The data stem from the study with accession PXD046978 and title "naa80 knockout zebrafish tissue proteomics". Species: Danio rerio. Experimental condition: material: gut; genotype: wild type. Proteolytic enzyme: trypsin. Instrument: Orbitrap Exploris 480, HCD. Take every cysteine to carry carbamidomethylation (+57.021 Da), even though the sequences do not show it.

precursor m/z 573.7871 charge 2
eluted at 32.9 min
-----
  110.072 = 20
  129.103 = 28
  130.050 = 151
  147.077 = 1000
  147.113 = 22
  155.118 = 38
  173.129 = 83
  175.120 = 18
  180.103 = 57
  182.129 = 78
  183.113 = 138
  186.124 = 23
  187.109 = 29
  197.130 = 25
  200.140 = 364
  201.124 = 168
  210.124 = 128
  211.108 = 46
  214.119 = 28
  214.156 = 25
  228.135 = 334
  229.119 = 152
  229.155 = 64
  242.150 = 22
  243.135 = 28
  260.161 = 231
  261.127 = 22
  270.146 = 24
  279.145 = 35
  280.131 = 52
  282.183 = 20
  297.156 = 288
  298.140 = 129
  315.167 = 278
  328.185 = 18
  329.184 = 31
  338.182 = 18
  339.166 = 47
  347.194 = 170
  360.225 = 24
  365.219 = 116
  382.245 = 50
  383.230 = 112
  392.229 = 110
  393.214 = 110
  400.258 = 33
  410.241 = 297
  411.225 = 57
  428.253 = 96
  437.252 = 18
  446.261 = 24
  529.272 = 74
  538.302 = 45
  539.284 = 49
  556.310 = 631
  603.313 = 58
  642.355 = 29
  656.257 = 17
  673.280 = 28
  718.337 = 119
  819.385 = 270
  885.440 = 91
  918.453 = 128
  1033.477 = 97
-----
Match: LDVTDNENVK, confident
Mods: none; Theoretical neutral mass: 1145.5564 Da; Precursor mass error: +2.8 ppm; Intensity explained: 18%; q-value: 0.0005; From protein: Dehydrogenase/reductase SDR family member 9 (dhrs9, Q6PBR3); Specificity: one end was not made by the enzyme
Ion assignments: y7 (819.385) | a2 (201.124) | b2 (229.119) | y8 (918.453) | y6 (718.337) | y9 (1033.477) | y2-NH3 (229.155) | y5 (603.313) | b4-H2O (411.225) | b2-H2O (211.108) | y1-H2O (129.103) | y3 (360.225) | y1 (147.113) | b3 (328.185)